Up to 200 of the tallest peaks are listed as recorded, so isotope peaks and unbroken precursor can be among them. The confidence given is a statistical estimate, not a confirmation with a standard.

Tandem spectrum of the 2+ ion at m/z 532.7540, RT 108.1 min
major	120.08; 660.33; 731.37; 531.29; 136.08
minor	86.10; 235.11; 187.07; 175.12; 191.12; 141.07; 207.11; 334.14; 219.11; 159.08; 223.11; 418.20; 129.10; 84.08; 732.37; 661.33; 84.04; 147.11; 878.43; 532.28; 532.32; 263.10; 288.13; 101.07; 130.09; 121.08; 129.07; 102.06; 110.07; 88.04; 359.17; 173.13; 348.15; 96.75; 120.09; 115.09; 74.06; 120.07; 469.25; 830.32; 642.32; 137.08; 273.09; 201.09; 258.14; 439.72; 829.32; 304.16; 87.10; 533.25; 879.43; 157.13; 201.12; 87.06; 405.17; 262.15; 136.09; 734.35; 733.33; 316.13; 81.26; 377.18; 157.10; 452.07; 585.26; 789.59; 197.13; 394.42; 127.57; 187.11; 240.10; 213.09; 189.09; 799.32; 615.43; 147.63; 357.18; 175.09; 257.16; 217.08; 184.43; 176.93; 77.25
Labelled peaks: [(84.04, "imm(E-H2O)"), (86.10, "imm(L/I)"), (87.06, "imm(N)"), (87.10, "imm(L/I) 13C"), (88.04, "imm(D)"), (102.06, "imm(E)"), (120.08, "imm(F)"), (121.08, "imm(F) 13C"), (159.08, "a_2"), (175.12, "y_1"), (187.07, "b_2"), (191.12, "int FA-CO"), (201.09, "int AE"), (219.11, "int FA"), (235.11, "int DF-CO"), (263.10, "int DF"), (304.16, "y_2"), (316.13, "b_3-H2O"), (334.14, "b_3"), (348.15, "int FAE"), (357.18, "int ELN"), (377.18, "a_4"), (405.17, "b_4"), (418.20, "y_3"), (439.72, "y_7++"), (642.32, "y_5-H2O"), (660.33, "y_5"), (661.33, "y_5 13C"), (731.37, "y_6"), (732.37, "y_6 13C"), (878.43, "y_7"), (879.43, "y_7 13C")]
Ranked matches: {"ADFAELNER": "99%"}
Theoretical neutral mass: 1063.4934 Da
Precursor mass error: +0.0 ppm
Share of listed intensity explained: 65%
Bond coverage: 6 of 8
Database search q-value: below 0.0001
Protein: H(+)-transporting two-sector ATPase (TRIADDRAFT_50246, B3RW75)
Protein positions: 579-587
Precursor neutral mass: 1063.493 Da
Residues whose order the peaks leave open: A1-D2, E5-L6

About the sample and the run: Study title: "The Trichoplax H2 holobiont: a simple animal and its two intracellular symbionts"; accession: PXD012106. Species sampled: Trichoplax sp. H2. Conditions of this sample: material: whole animals. Peptides were generated by digestion with trypsin. Tandem mass spectra were obtained on Q Exactive by means of HCD fragmentation.